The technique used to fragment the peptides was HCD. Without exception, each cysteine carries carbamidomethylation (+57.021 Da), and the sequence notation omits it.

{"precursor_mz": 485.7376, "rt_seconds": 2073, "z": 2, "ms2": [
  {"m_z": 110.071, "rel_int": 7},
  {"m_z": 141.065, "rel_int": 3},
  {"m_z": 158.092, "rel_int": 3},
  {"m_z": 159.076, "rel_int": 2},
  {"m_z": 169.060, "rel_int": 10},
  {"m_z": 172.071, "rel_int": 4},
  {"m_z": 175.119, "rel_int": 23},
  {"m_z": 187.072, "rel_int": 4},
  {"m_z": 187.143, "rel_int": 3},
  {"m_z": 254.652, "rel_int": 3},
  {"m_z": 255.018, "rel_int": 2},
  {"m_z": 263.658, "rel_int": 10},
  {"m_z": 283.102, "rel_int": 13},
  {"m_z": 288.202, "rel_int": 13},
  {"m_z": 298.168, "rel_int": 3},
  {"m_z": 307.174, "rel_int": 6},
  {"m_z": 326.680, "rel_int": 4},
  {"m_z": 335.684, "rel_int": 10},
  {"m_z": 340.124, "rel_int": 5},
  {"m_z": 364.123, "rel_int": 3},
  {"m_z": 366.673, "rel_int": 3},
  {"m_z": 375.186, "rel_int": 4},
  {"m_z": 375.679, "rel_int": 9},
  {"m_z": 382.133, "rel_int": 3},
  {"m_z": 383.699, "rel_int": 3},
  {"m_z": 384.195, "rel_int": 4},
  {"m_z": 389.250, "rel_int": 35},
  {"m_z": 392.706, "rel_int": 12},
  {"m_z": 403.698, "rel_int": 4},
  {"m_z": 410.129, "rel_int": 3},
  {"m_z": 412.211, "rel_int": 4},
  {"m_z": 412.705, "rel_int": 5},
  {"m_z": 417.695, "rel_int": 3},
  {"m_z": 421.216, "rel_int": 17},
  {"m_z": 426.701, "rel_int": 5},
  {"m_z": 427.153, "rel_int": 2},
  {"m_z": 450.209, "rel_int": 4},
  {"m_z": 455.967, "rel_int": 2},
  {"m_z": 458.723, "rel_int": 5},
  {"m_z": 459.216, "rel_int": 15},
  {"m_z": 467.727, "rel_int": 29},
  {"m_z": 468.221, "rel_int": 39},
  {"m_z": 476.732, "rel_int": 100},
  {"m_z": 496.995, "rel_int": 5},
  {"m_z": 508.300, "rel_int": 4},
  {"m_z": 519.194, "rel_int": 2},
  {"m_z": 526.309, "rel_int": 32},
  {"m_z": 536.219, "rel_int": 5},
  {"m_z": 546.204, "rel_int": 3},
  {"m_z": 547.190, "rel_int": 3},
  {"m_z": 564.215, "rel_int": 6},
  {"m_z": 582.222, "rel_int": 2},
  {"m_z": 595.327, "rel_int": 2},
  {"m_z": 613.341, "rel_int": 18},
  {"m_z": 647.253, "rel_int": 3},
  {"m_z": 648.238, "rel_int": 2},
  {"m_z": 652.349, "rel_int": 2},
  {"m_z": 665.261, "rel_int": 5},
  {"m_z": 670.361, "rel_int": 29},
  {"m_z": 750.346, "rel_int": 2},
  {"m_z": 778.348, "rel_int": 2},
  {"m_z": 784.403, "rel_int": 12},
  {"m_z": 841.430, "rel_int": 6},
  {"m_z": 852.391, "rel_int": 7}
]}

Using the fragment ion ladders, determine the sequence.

Precursor record: m/z 485.7376 | charge 2+ | neutral mass 969.461 Da.

y series from the C-terminal end, starting value H2O + H+ (19.018):
y1 175.119: +156.101 = R
y2 288.202: +113.083 = L/I
y3 389.250: +101.048 = T
y4 526.309: +137.059 = H
y5 613.341: +87.032 = S
y6 670.361: +57.020 = G
y7 784.403: +114.042 = N
y8 841.430: +57.027 = G
MH+ - last y ion: 129.04 = E

b-ion series, N-terminus onward, starting at 1.007 (a proton):
b(n) 187.072: +186.065 = tentatively W, or A + D, or E + G, order unknown
b(n) 582.222: +395.150 = a gap (residues unknown)
Difference between MH+ less water and the last b ion: 370.24 = a gap (residues unknown)

The match is EGNGSHTIR (calculated mass 969.463 Da). Telling L from I takes more than these masses.

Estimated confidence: 99%
Annotation: y1 at 175.119, y2 at 288.202, y3 at 389.250, y4 at 526.309, y4++ at 263.658, y5 at 613.341, y5++ at 307.174, y6 at 670.361, y6++ at 335.684, y7 at 784.403, y7++ at 392.706, y8 at 841.430, y8++ at 421.216, b2 at 187.072, b6 at 582.222, y1-NH3 at 158.092, y4-H2O at 508.300, y4-H2O++ at 254.652, y5-H2O at 595.327, y5-H2O++ at 298.168, y6-H2O at 652.349, y6-H2O++ at 326.680, y7-H2O++ at 383.699, y7-NH3++ at 384.195, y8-H2O++ at 412.211, y8-NH3++ at 412.705, b2-H2O at 169.060, b3-H2O at 283.102, b4-H2O at 340.124, b5-H2O at 427.153, b6-H2O at 564.215, b7-H2O at 665.261, b8-H2O at 778.348, a2 at 159.076, prec-H2O++ at 476.732, int(GN) at 172.071, Imm-H at 110.071